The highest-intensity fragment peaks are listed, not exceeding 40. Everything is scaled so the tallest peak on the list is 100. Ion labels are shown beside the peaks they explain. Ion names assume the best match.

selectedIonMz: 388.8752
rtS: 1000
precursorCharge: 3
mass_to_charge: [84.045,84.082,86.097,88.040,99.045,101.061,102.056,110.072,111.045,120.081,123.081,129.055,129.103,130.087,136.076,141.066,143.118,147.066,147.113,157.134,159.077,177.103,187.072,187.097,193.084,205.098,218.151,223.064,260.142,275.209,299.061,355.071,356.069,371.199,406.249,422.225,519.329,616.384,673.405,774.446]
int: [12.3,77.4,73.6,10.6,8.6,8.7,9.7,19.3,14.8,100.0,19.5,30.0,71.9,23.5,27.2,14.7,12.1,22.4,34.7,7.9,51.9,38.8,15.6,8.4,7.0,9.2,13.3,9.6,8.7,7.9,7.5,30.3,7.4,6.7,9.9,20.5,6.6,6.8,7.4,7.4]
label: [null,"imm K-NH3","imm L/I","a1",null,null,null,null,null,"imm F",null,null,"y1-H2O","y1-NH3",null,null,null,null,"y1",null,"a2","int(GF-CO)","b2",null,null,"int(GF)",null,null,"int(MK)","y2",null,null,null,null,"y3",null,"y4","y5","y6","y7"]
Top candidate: DAGFTGPLMKK - 0.99
PTMs: none
Molecular formula: C52H85N13O15S
Protein: ATP-citrate lyase, beta subunit (aclB, A0A0K2G827)
Protein positions: 157-167
Neutral mass: 1163.604 Da

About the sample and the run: Biological source: Nitrospira moscoviensis. For digestion, trypsin was used. Note that the instrument was Q Exactive.